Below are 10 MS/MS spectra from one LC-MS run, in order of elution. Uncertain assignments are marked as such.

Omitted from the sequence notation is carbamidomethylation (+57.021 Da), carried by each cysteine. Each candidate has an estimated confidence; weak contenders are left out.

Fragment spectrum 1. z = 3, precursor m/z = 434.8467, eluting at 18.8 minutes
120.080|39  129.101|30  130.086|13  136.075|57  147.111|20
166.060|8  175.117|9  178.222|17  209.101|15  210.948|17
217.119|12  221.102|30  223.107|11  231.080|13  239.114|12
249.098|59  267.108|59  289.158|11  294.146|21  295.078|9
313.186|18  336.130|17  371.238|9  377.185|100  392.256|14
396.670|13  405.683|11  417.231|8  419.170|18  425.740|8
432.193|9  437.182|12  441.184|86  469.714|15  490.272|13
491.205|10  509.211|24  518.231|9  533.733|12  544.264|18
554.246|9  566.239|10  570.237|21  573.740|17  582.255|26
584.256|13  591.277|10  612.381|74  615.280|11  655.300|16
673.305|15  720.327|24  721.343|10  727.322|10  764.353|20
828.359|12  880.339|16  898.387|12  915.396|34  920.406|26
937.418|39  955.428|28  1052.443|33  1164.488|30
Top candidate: YSATCHFCEK (90%)
Labelled peaks:
147.111 y(1)+
720.327 y(5)+
880.339 y(6)+
491.205 y(7)++
1052.443 y(8)+
570.237 y(9)++
130.086 y(1)-NH3+
419.170 y(3)-NH3+
566.239 y(4)-NH3+
223.107 a(2)+
294.146 a(3)+
120.080 F immonium
136.075 Y immonium

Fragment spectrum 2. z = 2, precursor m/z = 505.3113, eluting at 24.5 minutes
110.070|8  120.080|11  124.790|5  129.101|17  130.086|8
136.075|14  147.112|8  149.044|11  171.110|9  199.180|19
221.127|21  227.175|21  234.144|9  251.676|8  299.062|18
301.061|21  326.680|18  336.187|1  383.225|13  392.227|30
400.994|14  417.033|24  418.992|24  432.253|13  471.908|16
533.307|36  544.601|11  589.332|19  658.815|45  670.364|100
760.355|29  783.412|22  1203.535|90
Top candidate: LLIHTGVTR (85%) / other (15%)
Labelled peaks:
432.253 y(4)+
533.307 y(5)+
670.364 y(6)+
392.227 y(7)++
227.175 b(2)+
326.680 y(6)-H2O++
383.225 y(7)-H2O++
199.180 a(2)+
110.070 H immonium

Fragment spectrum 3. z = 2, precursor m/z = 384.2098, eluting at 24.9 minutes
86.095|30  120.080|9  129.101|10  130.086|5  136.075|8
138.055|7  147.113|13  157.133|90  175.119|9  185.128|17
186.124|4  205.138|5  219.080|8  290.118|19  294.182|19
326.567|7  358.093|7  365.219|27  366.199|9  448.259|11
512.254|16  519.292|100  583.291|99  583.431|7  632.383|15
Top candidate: ALAM[+15.9949]AFK (95%)
Labelled peaks:
147.113 y(1)+
294.182 y(2)+
365.219 y(3)+
512.254 y(4)+
583.291 y(5)+
185.128 b(2)+
129.101 y(1)-H2O+
130.086 y(1)-NH3+
448.259 y(4)-CH4SO+
519.292 y(5)-CH4SO+
157.133 a(2)+
219.080 AM[+15.9949] internal
290.118 AM[+15.9949]A internal
86.095 L/I immonium
120.080 F immonium

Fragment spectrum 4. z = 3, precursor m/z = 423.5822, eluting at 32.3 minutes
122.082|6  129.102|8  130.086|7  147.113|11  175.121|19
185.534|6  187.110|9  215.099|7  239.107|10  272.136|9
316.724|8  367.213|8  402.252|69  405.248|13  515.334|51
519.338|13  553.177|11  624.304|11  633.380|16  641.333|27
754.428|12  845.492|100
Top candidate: DVKPSNILINR (95%)
Labelled peaks:
175.121 y(1)+
402.252 y(3)+
515.334 y(4)+
641.333 b(6)+
754.428 b(7)+
272.136 y(2)-NH3+
624.304 b(6)-NH3+
187.110 a(2)+

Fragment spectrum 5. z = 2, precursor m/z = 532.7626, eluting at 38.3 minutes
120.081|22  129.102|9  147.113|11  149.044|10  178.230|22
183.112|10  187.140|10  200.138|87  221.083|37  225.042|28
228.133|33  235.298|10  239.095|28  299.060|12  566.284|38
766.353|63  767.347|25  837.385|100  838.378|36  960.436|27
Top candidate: unidentified

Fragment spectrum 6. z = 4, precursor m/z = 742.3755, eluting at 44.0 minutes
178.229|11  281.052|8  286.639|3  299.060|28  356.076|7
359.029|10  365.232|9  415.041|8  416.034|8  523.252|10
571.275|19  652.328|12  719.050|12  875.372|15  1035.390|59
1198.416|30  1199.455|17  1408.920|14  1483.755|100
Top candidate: none found

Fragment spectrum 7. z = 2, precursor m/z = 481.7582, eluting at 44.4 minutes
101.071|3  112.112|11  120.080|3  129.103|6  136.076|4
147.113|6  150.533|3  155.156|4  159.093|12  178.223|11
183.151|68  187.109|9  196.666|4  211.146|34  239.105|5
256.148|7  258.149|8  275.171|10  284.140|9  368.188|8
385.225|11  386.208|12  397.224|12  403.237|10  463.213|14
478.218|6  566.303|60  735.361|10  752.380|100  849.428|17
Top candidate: none found

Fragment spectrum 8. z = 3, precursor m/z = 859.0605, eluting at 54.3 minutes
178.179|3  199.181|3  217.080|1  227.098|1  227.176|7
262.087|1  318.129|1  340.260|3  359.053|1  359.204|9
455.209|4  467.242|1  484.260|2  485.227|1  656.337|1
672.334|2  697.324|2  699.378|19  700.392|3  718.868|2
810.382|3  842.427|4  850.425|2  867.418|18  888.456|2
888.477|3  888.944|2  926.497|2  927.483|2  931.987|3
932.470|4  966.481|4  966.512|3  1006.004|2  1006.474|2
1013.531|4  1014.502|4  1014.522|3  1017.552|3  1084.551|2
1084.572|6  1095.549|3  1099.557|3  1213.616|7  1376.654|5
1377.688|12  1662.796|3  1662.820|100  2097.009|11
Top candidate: no reliable match

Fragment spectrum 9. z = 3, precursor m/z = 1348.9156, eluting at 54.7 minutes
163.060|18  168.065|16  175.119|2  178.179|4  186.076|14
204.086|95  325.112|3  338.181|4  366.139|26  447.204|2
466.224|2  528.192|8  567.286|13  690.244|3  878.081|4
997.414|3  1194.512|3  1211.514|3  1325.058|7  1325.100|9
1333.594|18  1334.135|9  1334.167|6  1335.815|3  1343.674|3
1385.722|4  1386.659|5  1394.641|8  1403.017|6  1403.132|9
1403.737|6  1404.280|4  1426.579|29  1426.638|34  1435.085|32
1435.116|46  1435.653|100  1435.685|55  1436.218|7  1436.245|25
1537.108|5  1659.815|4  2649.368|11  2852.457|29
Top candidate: no reliable match

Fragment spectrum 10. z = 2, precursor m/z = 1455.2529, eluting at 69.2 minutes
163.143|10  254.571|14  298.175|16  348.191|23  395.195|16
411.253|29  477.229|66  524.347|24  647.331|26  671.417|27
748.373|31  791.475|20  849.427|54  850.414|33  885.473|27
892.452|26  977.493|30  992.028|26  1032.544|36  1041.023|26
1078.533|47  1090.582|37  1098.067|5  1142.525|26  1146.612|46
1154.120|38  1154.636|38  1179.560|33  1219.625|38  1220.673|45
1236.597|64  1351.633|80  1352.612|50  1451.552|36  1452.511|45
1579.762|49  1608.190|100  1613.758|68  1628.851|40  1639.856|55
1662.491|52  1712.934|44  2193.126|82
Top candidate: no peptide assigned

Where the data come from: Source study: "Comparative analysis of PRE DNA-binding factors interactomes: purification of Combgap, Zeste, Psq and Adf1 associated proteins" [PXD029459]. Organism of origin: Drosophila melanogaster. Affinity purification coupled to mass spectrometry was used to identify proteins associated with four Polycomb Response Element DNA-binding factors (Combgap, Psq, Zeste and Adf1) in Drosophila. Nuclear extracts from S2 cells were immunoprecipitated with polyclonal antibodies against each factor or with non-immune rabbit IgG as a control, each in triplicate. S2 nuclear extract immunoprecipitated with antibody-coupled protein A Sepharose, SDS elution, TCA precipitation, SDC reduction/alkylation, trypsin digestion, SDB-RPS StageTip cleanup; nanoLC C18 reverse phase, Orbitrap Fusion Lumos, DDA with HCD. Experimental condition: strain: S2 cells; material: nuclear extract; extract: immunoprecipitation eluate. Proteolysis was carried out with trypsin. The measurements were made on Orbitrap Fusion Lumos.